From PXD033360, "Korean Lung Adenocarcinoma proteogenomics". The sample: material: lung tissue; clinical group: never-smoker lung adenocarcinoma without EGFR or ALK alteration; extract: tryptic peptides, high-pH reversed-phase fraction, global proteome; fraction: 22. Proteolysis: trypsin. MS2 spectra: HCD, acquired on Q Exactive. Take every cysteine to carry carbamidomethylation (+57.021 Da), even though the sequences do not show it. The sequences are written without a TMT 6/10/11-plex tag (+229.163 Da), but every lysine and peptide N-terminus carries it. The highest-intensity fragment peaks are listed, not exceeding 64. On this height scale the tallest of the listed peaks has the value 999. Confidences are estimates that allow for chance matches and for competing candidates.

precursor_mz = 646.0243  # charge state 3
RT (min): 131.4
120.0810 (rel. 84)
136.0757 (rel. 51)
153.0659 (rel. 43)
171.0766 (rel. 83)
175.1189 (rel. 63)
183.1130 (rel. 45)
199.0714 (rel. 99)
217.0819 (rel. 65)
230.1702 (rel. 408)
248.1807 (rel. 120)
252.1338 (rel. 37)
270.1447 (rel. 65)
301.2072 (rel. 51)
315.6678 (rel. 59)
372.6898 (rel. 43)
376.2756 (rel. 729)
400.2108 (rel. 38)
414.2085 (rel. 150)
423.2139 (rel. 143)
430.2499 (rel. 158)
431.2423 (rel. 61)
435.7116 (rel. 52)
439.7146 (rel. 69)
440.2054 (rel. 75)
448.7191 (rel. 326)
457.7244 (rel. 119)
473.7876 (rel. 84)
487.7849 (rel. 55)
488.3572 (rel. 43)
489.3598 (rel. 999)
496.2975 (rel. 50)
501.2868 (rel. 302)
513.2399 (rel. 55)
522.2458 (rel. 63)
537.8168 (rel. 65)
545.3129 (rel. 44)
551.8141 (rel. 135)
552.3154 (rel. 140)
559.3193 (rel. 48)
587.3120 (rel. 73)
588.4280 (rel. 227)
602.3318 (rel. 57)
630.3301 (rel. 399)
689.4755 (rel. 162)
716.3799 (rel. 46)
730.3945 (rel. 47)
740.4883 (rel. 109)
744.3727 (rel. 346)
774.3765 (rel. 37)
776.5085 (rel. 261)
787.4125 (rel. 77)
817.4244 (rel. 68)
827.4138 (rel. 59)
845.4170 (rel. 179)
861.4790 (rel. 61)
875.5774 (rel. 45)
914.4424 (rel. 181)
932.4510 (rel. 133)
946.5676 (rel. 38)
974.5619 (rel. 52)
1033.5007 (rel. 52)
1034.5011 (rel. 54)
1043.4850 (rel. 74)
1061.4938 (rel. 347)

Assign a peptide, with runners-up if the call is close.
AEAENTSEVSTVLK
Certainty: 0.99

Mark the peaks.
int. SE-H2O 199.07; int. SE 217.08; cleaved tag 230.17; b1 301.21; y1 376.28; b2 430.25; y2 489.36; b3 501.29; y8-NH3++ 537.82; y3 588.43; a4 602.33; b4 630.33; y4 689.48; a5 716.38; b5 744.37; y5 776.51; a6 817.42; b6-H2O 827.41; b6 845.42; y6 875.58; b7-H2O 914.44; b7 932.45; a8 1033.50; a8 isotope 1034.50; b8-H2O 1043.49; b8 1061.49

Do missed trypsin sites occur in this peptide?
Missed cleavages: none.

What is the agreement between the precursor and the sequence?
Error in ppm: -2.9 (calculated m/z 646.0262).

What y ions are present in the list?
y1, y2, y3, y4, y5 and y6.